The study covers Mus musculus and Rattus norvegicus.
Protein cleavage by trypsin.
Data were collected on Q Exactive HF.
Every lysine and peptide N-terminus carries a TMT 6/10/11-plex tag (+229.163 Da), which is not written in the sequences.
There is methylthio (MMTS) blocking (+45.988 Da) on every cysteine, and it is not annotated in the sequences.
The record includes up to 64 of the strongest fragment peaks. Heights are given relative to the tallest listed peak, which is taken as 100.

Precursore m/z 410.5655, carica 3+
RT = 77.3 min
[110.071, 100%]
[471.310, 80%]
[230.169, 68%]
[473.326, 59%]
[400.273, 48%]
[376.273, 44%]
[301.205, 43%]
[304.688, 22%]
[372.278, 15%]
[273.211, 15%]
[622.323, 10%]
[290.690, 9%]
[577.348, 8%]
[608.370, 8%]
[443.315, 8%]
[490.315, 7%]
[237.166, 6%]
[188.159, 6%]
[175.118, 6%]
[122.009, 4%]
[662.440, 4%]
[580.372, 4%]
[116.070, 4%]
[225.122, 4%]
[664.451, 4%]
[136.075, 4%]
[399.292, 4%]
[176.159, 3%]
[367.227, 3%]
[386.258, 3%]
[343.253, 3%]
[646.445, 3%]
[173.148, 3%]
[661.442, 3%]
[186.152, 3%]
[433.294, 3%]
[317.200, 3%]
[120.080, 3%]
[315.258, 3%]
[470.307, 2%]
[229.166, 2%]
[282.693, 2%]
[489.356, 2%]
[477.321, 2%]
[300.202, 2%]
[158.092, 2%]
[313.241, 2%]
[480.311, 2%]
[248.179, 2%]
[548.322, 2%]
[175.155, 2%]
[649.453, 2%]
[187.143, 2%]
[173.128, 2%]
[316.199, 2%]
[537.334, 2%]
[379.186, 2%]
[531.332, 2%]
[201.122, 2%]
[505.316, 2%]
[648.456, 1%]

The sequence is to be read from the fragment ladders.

Since the precursor at m/z 410.5655 has charge 3+, its neutral mass is 1228.675 Da.

y series, C-terminal end first, starting from the mass of water plus a proton (19.018):
y1 376.273: +357.255 = K(+229.16)
y2 473.326: +97.053 = P
y3 622.323: +148.997 = C(+45.99)
End of the y ladder to MH+: 607.36 = unidentified residues

Stepping through the b ions from the N-terminus, beginning from a proton (1.007):
b1 301.205: +300.198 = A with the terminal +229.16
b2 400.273: +99.068 = V
b3 471.310: +71.037 = A
b4 608.370: +137.060 = H
Difference between MH+ less water and the last b ion: 603.30 = unidentified residues

Spectrum assigned to AVAHCPK (calc. 1228.683 Da).

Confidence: high
Annotation:
| m/z | ion |
|---|---|
| 110.071 | imm(H) |
| 230.169 | cleaved tag |
| 237.166 | y2²⁺ |
| 273.211 | a1 |
| 301.205 | b1 |
| 304.688 | b4²⁺ |
| 372.278 | a2 |
| 376.273 | y1 |
| 379.186 | b5²⁺ |
| 400.273 | b2 |
| 443.315 | a3 |
| 471.310 | b3 |
| 473.326 | y2 |
| 580.372 | a4 |
| 608.370 | b4 |
| 622.323 | y3 |